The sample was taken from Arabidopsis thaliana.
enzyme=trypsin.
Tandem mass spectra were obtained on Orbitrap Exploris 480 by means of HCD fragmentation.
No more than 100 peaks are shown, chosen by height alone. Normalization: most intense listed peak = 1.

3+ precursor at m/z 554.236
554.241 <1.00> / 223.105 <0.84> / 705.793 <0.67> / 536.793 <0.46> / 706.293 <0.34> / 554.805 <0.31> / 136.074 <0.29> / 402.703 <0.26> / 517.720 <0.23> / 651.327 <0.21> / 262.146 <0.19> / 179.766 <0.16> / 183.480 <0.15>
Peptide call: SYGGFDDDQRGSNSR [about even]
Measured neutral mass: 1659.686 Da
Ions assigned:
262.146,y2
402.703,y7++
705.793,y13++
223.105,a2
136.074,immonium Y
706.293,y13++ iso1